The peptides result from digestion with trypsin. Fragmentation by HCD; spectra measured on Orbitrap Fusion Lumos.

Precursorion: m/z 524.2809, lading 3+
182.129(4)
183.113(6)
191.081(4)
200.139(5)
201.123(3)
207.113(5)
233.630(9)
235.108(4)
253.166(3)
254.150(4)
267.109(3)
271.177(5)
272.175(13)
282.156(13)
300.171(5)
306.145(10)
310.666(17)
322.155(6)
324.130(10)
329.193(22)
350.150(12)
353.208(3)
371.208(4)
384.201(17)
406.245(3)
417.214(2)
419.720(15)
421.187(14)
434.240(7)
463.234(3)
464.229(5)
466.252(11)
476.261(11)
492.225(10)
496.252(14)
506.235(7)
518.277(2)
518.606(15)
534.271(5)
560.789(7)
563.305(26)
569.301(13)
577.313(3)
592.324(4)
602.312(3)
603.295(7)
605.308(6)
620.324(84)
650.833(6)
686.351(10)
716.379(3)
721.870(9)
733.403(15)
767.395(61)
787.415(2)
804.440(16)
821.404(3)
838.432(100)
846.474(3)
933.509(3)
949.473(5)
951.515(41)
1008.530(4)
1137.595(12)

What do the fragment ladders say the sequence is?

Taking the precursor at m/z 524.2809 with its charge of 3+, we get a neutral mass of 1569.821 Da.

The y ions, taken from the C-terminus, build up from water plus a proton (19.018):
y2 272.175: +253.157 = a mass that would fit P + R
y3 329.193: +57.018 = G
y4 466.252: +137.059 = H
y5 563.305: +97.053 = P
y7 767.395: +204.090 = a mass that would fit F + G
y8 838.432: +71.037 = A
y10 1137.595: +299.163 = a mass that would fit L/I + W
Delta (MH+ - last y): 433.23 = an open gap

From the N-terminus, the b series, with one proton (1.007) as its origin:
b2 200.139: +199.132 = a mass that would fit A + K
b3 271.177: +71.038 = A
b4 434.240: +163.063 = Y
b5 620.324: +186.084 = W
b6 733.403: +113.079 = L/I
b7 804.440: +71.037 = A
b8 951.515: +147.075 = F
b9 1008.530: +57.015 = G

Putting the steps together: <gap 199.132>AYWLAFGPHG<gap 253.157>. This is not a full sequence. Leu and Ile weigh the same, so both are written L.

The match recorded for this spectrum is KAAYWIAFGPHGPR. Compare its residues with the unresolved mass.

KA weighs 199.132, for the gap of 199.132.
PR weighs 253.154, for the gap of 253.157.
The whole peptide comes to 1569.820 Da, against 1569.821 measured.

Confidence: 99%
Fragment matches: b2-H2O 182.129, b2-NH3 183.113, b2 200.139, internal AY-CO 207.113, y4²⁺ 233.630, internal AY 235.108, b3-H2O 253.166, b3-NH3 254.150, b3 271.177, y2 272.175, y5²⁺ 282.156, internal WI 300.171, internal AAY 306.145, b5²⁺ 310.666, internal YW-CO 322.155, y3 329.193, internal YW 350.150, internal WIA 371.208, y7²⁺ 384.201, a4 406.245, b4-NH3 417.214, y8²⁺ 419.720, internal AYW 421.187, b4 434.240, internal YWI 463.234, y4 466.252, b8²⁺ 476.261, internal AAYW 492.225, b9-NH3²⁺ 496.252, precursor-H2O³⁺ 518.277, precursor-NH3³⁺ 518.606, internal AYWI 534.271, y10-NH3²⁺ 560.789, y5 563.305, y10²⁺ 569.301, a5 592.324, b5-H2O 602.312, b5-NH3 603.295, b5 620.324, y11²⁺ 650.833, y12²⁺ 686.351, b6-NH3 716.379, y13²⁺ 721.870, b6 733.403, y7 767.395, b7-NH3 787.415, b7 804.440, y8-NH3 821.404, y8 838.432, b8 951.515, b9 1008.530, y10 1137.595